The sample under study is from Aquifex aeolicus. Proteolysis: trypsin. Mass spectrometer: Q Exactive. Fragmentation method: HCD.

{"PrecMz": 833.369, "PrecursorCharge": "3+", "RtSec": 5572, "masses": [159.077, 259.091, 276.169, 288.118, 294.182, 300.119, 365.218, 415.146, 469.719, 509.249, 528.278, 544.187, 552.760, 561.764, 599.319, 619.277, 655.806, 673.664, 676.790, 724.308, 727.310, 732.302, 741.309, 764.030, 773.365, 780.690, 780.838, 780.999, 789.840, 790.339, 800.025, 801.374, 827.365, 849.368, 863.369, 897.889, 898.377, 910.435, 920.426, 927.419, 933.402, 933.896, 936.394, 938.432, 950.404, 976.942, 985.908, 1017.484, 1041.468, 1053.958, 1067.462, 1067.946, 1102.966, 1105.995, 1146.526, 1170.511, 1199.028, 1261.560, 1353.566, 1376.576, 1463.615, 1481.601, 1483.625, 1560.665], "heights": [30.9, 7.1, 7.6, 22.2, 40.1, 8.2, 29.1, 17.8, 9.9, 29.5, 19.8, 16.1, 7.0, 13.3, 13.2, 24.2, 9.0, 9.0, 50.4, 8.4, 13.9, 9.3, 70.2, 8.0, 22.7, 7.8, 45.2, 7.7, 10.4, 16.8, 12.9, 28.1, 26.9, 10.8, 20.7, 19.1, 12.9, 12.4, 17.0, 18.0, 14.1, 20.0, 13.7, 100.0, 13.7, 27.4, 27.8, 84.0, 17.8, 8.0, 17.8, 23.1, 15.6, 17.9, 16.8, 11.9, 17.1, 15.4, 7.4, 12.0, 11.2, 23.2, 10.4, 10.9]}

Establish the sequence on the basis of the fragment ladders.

Precursor: m/z 833.369; charge: 3+; neutral mass: 2497.085 Da.

The y series is read from the C-terminus and starts from water plus a proton (19.018):
y2 294.182: +275.164 = perhaps F + K (order unknown)
y3 365.218: +71.036 = A
y4 528.278: +163.060 = Y
y5 599.319: +71.041 = A
y(n) 773.365: +174.046 = a mass that would fit S + S
y(n) 920.426: +147.061 = F
y(n) 1017.484: +97.058 = P
y(n) 1146.526: +129.042 = E
y(n) 1261.560: +115.034 = D
y(n) 1376.576: +115.016 = D
y(n) 1463.615: +87.039 = S
y(n) 1560.665: +97.050 = P
Last y ion to MH+: 937.43 = residues not identified by this step

b series, N-terminal end first, starting from the mass of a proton (1.007):
b2 159.077: +158.070 = perhaps A + S, or G + T (order unknown)
b3 288.118: +129.041 = E
b(n) 801.374: +513.256 = residues not identified by this step
b(n) 938.432: +137.058 = H
b(n) 1481.601: +543.169 = residues not identified by this step

The steps fix {158.070}E{513.256}HPSDDEPF{174.046}AYA{275.164}, where a mass stands for residues that they leave open.

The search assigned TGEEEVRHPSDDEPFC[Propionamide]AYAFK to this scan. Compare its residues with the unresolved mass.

The gap of 158.070 is TG, calculated 158.069.
The gap of 513.256 is EEVR, calculated 513.255.
The gap of 174.046 is C[Propionamide], calculated 174.046.
The gap of 275.164 is FK, calculated 275.163.
Total: 2497.086 Da calculated, 2497.085 Da from the precursor.

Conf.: 90%
Fragment matches:
938.432 → b8
1017.484 → y8
741.309 → b13++
676.790 → b12++
780.838 → y13++
294.182 → y2
159.077 → b2
509.249 → y8++
365.218 → y3
801.374 → b7
985.908 → b17++
976.942 → y16++
827.365 → precursor-H2O+++
619.277 → b11++
1481.601 → b13
773.365 → y6
288.118 → b3
863.369 → b15++
528.278 → y4
927.419 → y15++
1105.995 → y18++
415.146 → int(PSDD)
1041.468 → y17++
1199.028 → y20++
920.426 → y7
790.339 → b14++ iso1
1146.526 → y9
544.187 → int(PSDDE)
1102.966 → b19++
1261.560 → y10
950.404 → b16++
561.764 → b10++
599.319 → y5
910.435 → a8
1376.576 → y11
1170.511 → y19++
1463.615 → y12
1560.665 → y13
849.368 → y14++
789.840 → b14++
469.719 → b8++
732.302 → y12++
724.308 → int(PFC[Propionamide]AYA)
300.119 → int(PSD)
276.169 → y2-H2O
259.091 → int(EE)
552.760 → b10-H2O++